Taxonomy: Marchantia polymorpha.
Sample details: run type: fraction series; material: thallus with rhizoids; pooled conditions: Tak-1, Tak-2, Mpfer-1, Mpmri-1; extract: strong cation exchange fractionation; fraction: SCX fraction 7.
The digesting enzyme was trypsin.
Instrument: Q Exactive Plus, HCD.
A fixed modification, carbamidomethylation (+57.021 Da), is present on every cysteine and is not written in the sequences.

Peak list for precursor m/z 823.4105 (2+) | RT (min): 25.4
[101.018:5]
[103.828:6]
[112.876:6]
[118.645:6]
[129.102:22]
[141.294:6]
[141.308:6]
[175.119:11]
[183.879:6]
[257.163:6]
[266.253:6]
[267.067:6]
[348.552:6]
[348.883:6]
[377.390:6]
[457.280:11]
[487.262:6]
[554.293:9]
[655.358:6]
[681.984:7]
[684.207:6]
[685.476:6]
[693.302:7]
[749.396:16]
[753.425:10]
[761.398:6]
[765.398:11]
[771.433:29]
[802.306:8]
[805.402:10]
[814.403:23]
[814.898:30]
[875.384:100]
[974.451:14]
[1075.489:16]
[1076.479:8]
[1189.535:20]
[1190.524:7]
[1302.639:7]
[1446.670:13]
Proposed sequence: KAGSLNTVPSNEEGSR
Confidence: very strong, 99%
Calculated monoisotopic mass: 1644.8067 Da
Mass error: -0.2 ppm
Bonds covered: 8 of 15
Protein's organism: Marchantia polymorpha
Observed mass: 1644.806 Da
Residues whose order the peaks leave open: K1-A2, P9-S15
Assigned peaks:
[101.018:5] <?>
[103.828:6] <?>
[112.876:6] <?>
[118.645:6] <?>
[129.102:22] <?>
[141.294:6] <?>
[141.308:6] <?>
[175.119:11] <y1>
[183.879:6] <?>
[257.163:6] <b3>
[266.253:6] <?>
[267.067:6] <?>
[348.552:6] <?>
[348.883:6] <?>
[377.390:6] <?>
[457.280:11] <b5>
[487.262:6] <?>
[554.293:9] <b6-NH3>
[655.358:6] <?>
[681.984:7] <?>
[684.207:6] <?>
[685.476:6] <?>
[693.302:7] <?>
[749.396:16] <?>
[753.425:10] <b8-H2O>
[761.398:6] <?>
[765.398:11] <?>
[771.433:29] <b8>
[802.306:8] <?>
[805.402:10] <?>
[814.403:23] <p-H2O++>
[814.898:30] <p-NH3++>
[875.384:100] <y8>
[974.451:14] <y9>
[1075.489:16] <y10>
[1076.479:8] <?>
[1189.535:20] <y11>
[1190.524:7] <?>
[1302.639:7] <y12>
[1446.670:13] <y14>